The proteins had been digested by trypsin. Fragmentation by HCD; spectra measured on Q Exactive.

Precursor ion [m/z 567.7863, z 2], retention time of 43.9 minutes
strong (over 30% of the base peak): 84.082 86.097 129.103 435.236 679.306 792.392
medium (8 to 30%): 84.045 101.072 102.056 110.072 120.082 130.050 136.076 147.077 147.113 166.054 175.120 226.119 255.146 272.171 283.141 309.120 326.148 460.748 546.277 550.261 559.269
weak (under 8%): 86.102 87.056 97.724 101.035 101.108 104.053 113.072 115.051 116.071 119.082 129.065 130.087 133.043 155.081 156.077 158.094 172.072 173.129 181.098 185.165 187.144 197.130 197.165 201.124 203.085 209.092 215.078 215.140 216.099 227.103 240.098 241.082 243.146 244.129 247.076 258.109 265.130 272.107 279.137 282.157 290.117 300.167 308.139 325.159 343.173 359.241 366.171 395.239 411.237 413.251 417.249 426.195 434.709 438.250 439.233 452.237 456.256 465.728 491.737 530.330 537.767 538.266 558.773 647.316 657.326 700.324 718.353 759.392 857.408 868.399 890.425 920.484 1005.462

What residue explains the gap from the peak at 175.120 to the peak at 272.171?
The spacing comes out at 97.051. That corresponds to proline (P), residue mass 97.053.

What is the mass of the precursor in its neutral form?
1133.558 Da, calculated as (m/z − 1.00728) × 2.

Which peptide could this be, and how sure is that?
[Carbamyl]-GNKIEDYPR
Conf.: 85%
Other contenders: another sequence or form, probability 15%

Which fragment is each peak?
84.045 immonium E-H2O | 84.082 immonium K-NH3 | 86.097 immonium L/I | 87.056 immonium N | 101.035 b1 | 101.108 immonium K | 102.056 immonium E | 136.076 immonium Y | 158.094 y1-NH3 | 175.120 y1 | 215.078 b2 | 255.146 y2-NH3 | 272.171 y2 | 325.159 b3-H2O | 326.148 b3-NH3 | 343.173 b3 | 435.236 y3 | 438.250 b4-H2O | 439.233 b4-NH3 | 452.237 y7-NH3++ | 456.256 b4 | 460.748 y7++ | 550.261 y4 | 558.773 precursor-H2O++ | 559.269 precursor-NH3++ | 679.306 y5 | 700.324 b6 | 792.392 y6 | 920.484 y7

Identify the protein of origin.
Beta-hexosaminidase (NEMVEDRAFT_v1g237718, A7RET7), residues 174 to 182.